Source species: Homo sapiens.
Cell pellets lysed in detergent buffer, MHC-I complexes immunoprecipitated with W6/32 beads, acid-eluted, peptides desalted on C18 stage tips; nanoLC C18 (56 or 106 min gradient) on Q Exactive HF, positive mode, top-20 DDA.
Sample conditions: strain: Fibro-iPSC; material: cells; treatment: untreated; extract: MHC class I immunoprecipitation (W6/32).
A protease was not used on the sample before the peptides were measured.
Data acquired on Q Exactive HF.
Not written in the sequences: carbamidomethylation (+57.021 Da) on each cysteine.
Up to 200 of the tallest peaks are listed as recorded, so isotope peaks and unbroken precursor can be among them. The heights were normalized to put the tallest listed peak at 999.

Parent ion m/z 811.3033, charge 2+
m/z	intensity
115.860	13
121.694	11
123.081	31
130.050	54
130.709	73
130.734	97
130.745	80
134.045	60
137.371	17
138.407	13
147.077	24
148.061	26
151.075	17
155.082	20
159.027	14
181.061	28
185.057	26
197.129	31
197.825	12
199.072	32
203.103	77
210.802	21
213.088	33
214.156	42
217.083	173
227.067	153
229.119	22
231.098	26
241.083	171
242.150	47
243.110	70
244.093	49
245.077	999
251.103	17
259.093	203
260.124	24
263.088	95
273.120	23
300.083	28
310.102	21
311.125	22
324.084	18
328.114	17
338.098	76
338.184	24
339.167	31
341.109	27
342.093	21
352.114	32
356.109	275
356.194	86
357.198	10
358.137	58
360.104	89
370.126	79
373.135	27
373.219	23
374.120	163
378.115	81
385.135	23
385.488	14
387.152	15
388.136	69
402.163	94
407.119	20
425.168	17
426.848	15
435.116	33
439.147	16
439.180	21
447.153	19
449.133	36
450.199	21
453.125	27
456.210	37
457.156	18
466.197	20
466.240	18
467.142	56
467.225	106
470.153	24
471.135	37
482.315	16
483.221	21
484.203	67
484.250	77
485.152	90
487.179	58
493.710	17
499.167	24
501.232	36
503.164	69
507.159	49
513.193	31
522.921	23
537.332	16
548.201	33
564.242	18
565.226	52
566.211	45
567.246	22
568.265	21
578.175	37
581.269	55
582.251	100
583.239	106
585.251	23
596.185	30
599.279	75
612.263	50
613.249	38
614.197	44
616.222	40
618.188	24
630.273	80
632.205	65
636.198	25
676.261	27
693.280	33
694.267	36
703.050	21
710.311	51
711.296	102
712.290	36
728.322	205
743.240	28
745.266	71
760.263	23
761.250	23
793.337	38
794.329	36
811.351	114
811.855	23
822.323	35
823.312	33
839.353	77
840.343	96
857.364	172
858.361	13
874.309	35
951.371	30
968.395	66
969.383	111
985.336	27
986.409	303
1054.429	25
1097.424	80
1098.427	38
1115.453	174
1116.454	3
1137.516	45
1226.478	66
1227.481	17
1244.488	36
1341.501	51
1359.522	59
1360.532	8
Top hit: QINQDEEEEEDED 0.99
Mods: none | Precursor mass error: +0.6 ppm | Explained intensity: 56% | Organism: Homo sapiens | Observed mass: 1620.592 Da | Residues whose order the peaks leave open: Q1-I2
Ion assignments:
134.045	y1
214.156	a2
231.098	internal-EE-CO
241.083	internal-EE-H2O
242.150	b2
243.110	internal-NQ
244.093	internal-QD
245.077	y2-H2O
259.093	internal-EE
263.088	y2
338.184	b3-H2O
339.167	b3-NH3
356.109	internal-DEE-H2O
356.194	b3
357.198	b3 iso1
358.137	internal-NQD
360.104	y3-H2O
370.126	internal-EEE-H2O
373.135	internal-QDE
374.120	internal-DEE
378.115	y3
388.136	internal-EEE
466.240	b4-H2O
467.225	b4-NH3
484.250	b4
487.179	internal-NQDE
503.164	internal-DEEE
507.159	y4
581.269	b5-H2O
582.251	b5-NH3
599.279	b5
618.188	y5-H2O
636.198	y5
710.311	b6-H2O
711.296	b6-NH3
728.322	b6
839.353	b7-H2O
840.343	b7-NH3
857.364	b7
858.361	b7 iso1
968.395	b8-H2O
969.383	b8-NH3
986.409	b8
1115.453	b9
1116.454	b9 iso1
1226.478	b10-H2O
1227.481	b10-H2O iso1
1244.488	b10
1341.501	b11-H2O
1359.522	b11
1360.532	b11 iso1